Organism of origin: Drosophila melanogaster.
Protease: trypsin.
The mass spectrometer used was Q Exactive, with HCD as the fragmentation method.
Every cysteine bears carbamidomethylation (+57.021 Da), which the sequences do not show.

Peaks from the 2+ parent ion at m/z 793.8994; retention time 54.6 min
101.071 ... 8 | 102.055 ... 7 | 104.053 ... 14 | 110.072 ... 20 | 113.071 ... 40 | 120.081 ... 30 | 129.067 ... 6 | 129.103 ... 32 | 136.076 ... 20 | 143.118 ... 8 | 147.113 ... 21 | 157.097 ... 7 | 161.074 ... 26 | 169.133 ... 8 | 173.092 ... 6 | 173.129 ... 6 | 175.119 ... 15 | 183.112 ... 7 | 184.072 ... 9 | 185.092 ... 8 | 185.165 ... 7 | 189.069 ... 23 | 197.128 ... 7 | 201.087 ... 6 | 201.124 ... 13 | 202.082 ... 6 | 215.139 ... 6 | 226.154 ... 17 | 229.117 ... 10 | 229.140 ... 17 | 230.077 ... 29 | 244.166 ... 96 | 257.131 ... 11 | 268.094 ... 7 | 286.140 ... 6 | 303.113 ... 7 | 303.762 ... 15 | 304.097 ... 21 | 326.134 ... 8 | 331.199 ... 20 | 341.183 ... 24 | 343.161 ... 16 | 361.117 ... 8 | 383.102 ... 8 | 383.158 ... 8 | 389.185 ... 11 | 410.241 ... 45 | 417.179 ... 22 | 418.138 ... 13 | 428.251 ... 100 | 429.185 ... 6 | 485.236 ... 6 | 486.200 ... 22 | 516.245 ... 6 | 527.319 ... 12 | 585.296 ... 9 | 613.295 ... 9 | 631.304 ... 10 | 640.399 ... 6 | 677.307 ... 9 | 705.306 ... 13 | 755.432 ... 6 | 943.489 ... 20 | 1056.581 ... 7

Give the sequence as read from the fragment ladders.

Since the precursor at m/z 793.8994 has charge 2+, its neutral mass is 1585.784 Da.

y series, C-terminal residue first, counted from water plus a proton (19.018):
y1 147.113: +128.095 = K
y2 244.166: +97.053 = P
y3 331.199: +87.033 = S
y4 428.251: +97.052 = P
y5 527.319: +99.068 = V
y6 640.399: +113.080 = L/I
y7 755.432: +115.033 = D
y9 943.489: +188.057 = a gap that could be G + M
y10 1056.581: +113.092 = L/I
What remains between the final y ion and the whole peptide (MH+)? 530.21 = an unassigned stretch

b ions: N-terminus first, starting mass one proton (1.007):
b2 189.069: +188.062 = a gap that could be G + M, or S + T
b3 303.113: +114.044 = N
b4 418.138: +115.025 = D

From b 418.138, y 1056.581 and the neutral mass: 113.08 = L/I

Reading, N- to C-terminus: [188.062]NDLL[188.057]DLVPSPK (unresolved stretches are given as masses). Read L as L or I.

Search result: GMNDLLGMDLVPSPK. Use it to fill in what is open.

188.062: GM, 188.062 by calculation
188.057: GM, 188.062 by calculation
The whole peptide comes to 1585.784 Da, against 1585.784 measured.

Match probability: 99%
Fragment matches: 428.251 = y4 | 244.166 = y2 | 410.241 = y4-18 | 129.103 = y1-18 | 230.077 = int ND | 161.074 = a2 | 189.069 = b2 | 417.179 = int LGMD | 304.097 = int GMD | 147.113 = y1 | 331.199 = y3 | 943.489 = y9 | 226.154 = y2-18 | 343.161 = int NDL | 104.053 = Imm-M | 201.124 = int DL-28 | 418.138 = b4 | 527.319 = y5 | 229.117 = int DL | 361.117 = int MND | 185.092 = int PS | 169.133 = int VP-28 | 1056.581 = y10 | 303.113 = b3 | 157.097 = int PS-28 | 197.128 = int VP | 202.082 = int ND-28 | 755.432 = y7 | 640.399 = y6